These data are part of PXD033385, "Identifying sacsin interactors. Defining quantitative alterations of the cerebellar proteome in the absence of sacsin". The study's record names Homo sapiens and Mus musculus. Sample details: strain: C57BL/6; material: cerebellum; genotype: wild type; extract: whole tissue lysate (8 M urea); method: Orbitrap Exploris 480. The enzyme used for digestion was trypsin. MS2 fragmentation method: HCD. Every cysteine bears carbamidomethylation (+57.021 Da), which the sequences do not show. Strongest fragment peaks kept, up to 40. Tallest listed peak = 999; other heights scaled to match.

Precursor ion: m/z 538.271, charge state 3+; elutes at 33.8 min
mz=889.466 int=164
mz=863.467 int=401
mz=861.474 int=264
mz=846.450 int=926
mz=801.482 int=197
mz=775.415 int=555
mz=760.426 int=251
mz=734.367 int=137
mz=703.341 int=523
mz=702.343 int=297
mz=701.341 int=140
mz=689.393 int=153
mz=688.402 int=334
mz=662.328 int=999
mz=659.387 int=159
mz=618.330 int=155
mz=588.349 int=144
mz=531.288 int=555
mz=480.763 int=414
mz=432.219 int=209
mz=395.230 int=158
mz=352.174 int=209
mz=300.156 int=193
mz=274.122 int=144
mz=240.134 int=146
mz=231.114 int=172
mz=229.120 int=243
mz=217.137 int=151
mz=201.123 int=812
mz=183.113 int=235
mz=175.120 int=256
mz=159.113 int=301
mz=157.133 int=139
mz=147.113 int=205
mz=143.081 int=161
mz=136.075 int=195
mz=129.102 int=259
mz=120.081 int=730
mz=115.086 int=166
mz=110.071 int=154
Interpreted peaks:
y(1) +K	147.113
y(5)	588.349
y(6) +A	659.387
y(7) +T	760.426
y(8) +T	861.474
y(11)++ +TCL	618.330
y(1)-H2O	129.102
immonium F	120.081
Peptide call: EFTTCLTTAGVREK (0.90)
Mods: only the fixed ones
Elemental formula: C68H113N19O24S
Monoisotopic mass: 1611.7927 Da
Share of listed intensity explained: 18%
Bonds covered: 6 of 13
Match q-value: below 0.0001
Species: Mus musculus
Order not shown by the fragments: E1-T3, T4-L6, G10-E13
Probably co-isolated: EVALMVQER, charge 2, m/z 537.78; its peaks: y(1) 175.120, b(2) 229.120, b(3) 300.156, y(3) 432.219, y(4) 531.288, y(5) 662.328, y(6) 775.415, y(7) 846.450